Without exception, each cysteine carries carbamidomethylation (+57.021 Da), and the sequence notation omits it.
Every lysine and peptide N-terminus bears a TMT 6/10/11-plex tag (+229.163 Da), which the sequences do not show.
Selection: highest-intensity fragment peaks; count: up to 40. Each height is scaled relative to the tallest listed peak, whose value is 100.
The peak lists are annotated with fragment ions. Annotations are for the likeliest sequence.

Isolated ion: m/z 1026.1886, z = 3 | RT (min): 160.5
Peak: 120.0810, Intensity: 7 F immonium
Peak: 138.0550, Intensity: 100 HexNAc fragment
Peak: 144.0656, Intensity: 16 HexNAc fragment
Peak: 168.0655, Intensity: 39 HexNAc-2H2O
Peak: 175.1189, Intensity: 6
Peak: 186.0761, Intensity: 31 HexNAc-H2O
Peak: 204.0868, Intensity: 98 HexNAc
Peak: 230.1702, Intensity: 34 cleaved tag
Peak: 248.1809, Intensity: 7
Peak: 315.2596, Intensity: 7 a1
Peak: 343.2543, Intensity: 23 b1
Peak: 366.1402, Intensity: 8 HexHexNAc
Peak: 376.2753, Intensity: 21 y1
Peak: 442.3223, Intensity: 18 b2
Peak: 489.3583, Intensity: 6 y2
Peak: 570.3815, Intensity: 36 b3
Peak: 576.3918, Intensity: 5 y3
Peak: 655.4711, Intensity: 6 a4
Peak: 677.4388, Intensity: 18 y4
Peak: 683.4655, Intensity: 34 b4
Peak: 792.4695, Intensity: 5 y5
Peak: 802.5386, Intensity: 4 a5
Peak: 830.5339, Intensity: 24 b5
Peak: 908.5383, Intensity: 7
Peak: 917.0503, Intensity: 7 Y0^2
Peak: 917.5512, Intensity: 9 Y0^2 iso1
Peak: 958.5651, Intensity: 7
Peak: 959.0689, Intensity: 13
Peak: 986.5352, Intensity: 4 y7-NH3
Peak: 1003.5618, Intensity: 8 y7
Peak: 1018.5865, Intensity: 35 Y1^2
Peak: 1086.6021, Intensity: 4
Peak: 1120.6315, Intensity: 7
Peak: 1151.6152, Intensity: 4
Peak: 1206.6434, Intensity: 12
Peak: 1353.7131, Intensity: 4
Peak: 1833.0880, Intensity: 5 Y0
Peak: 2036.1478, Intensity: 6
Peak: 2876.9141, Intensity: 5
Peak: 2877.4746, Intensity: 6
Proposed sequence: LVQLFPNDTSLK carrying about 1241 Da of N-glycan of unsettled composition, taking the precursor as the M+2 isotope peak
Confidence in the match: 90%
Alternative assignments: none
Observed mass: 3075.544 Da

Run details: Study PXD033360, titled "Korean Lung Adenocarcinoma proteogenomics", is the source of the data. The biological material was derived from Homo sapiens. The sample: material: lung tissue; clinical group: never-smoker lung adenocarcinoma without EGFR or ALK alteration; extract: tryptic peptides, high-pH reversed-phase fraction, global proteome; fraction: 18. enzyme=trypsin. Acquisition: HCD on Q Exactive.